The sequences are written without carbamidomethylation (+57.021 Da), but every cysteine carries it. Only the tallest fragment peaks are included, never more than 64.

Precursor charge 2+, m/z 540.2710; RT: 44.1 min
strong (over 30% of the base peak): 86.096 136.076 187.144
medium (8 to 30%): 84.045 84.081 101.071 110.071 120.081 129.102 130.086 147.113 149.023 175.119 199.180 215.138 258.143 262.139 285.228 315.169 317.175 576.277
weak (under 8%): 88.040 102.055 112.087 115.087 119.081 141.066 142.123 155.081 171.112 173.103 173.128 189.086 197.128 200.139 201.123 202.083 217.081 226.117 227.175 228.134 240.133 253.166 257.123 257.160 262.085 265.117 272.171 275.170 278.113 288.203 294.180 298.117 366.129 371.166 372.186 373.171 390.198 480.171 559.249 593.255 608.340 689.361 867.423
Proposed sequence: TCVITMAQR (confidence 40%)
Neutral mass: 1078.527 Da
Matched peaks:
imm(L/I) 86.096
y1 175.119
imm(Q) 101.071
imm(Q-NH3) 84.045
imm(R-NH3) 112.087
b2 262.085

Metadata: Species of origin: Schistosoma mansoni. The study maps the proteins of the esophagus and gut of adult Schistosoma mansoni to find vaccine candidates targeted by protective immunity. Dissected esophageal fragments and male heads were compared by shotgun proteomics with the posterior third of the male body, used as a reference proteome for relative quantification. Experimental condition: material: male head; time: adult, 45 days after mouse infection; sex: male. Proteins were cut into peptides with trypsin.